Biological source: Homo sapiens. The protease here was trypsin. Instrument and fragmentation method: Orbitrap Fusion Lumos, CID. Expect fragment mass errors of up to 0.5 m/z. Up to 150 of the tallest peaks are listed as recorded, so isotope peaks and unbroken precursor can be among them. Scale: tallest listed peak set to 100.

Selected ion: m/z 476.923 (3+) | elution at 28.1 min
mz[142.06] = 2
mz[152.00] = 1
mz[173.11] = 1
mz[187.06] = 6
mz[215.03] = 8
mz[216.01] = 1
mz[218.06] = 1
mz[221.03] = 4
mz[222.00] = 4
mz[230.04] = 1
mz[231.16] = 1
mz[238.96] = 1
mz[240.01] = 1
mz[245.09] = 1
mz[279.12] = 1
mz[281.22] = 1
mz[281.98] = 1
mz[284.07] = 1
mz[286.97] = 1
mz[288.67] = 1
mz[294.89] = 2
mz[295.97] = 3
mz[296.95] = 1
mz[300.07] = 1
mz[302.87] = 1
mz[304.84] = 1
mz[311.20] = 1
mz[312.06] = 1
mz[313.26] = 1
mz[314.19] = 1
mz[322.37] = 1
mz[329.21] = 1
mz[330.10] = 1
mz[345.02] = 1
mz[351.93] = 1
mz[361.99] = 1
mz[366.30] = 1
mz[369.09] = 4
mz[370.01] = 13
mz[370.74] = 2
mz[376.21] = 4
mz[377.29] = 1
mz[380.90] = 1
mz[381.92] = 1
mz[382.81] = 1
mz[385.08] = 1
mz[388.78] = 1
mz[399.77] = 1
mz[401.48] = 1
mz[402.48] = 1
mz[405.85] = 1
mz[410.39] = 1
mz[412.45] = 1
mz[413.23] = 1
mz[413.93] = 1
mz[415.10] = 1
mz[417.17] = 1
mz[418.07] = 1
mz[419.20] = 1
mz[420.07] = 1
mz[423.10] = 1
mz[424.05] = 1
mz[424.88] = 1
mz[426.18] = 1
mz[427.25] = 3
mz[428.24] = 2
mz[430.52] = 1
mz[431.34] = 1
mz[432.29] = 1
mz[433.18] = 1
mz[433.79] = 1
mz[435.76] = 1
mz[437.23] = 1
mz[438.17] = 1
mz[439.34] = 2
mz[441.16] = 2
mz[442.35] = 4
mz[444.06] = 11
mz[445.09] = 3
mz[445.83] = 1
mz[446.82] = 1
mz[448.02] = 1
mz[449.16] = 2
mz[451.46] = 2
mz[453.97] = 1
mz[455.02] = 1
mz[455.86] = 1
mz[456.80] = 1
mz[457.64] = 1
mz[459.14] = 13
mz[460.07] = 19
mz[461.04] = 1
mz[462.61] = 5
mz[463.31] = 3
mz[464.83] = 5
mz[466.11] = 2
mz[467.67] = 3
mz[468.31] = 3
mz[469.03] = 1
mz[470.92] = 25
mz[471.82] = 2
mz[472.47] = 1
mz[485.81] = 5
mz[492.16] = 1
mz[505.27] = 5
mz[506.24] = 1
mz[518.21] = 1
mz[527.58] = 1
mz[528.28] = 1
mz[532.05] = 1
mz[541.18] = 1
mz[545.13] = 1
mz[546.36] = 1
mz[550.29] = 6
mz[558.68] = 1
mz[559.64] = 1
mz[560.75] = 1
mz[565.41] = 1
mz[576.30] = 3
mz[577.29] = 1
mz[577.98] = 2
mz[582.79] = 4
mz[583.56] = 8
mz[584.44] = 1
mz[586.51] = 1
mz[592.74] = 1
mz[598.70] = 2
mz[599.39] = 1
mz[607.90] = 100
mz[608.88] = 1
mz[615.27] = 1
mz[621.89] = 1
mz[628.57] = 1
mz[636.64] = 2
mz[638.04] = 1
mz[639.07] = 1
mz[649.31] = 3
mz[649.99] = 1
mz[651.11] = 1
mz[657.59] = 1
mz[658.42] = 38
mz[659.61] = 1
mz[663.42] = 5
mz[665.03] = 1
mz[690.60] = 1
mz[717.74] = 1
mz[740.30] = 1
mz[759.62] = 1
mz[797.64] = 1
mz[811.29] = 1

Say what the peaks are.
376.21 is y1 | 505.27 is y2 | 576.30 is y3 | 442.35 is y6^2 | 485.81 is y7^2 | 550.29 is y8^2 | 607.90 is y9^2 | 658.42 is y10^2 | 215.03 is b2 | 459.14 is b4 | 370.74 is b7^2 | 427.25 is b8^2 | 462.61 is b9^2 | 441.16 is b4-H2O | 187.06 is a2 | 470.92 is precursor-H2O^3 | 377.29 is y1 isotope | 506.24 is y2 isotope | 577.29 is y3 isotope

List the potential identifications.
ITDESGHLAEK[TMT6plex]
ID confidence: 99%

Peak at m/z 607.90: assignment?
mz=607.90; ion=y9^2; description=the last 9 residues (DESGHLAEK), charge 2+

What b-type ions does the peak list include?
b2, b4, b7, b8 and b9.